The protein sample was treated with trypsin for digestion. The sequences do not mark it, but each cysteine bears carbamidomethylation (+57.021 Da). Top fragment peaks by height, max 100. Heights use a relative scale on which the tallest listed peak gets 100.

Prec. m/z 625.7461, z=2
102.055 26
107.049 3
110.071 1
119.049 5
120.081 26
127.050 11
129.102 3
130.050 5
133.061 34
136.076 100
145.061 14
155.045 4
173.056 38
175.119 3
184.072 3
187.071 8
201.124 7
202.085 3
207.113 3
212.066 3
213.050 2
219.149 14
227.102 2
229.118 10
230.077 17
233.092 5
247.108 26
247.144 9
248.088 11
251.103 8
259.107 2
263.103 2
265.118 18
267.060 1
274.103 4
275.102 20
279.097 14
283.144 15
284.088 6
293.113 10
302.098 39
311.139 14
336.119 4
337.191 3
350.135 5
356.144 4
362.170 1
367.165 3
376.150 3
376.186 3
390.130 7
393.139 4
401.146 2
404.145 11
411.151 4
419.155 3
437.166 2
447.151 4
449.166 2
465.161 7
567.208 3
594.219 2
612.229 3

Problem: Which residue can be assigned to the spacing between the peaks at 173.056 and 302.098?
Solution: Here the gap is 129.042, a match for glutamate (E) with its residue mass of 129.043.

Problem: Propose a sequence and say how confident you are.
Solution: DGEYFVEYDGG
How sure: 99%
Other contenders: nothing close

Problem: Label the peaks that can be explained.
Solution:
ion	m/z
imm Y	136.076
b3	302.098
b2	173.056
y2	133.061
imm F	120.081
imm E	102.055
EY-H2O internal	275.102
EY-CO internal	265.118
y3-H2O	230.077
YF-CO internal	283.144
a2	145.061
YD internal	279.097
YF internal	311.139
FV-CO internal	219.149
y3	248.088
EY internal	293.113
VE internal	229.118
FV internal	247.144
GE internal	187.071
YD-CO internal	251.103
b4	465.161
VE-CO internal	201.124
b3-H2O	284.088
GEY internal	350.135
y4	411.151
YDG internal	336.119
b2-H2O	155.045
b4-H2O	447.151
a3	274.103
y4-H2O	393.139
b5	612.229
FVE internal	376.186
a4	437.166
b5-H2O	594.219

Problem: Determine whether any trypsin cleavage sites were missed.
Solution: No missed sites.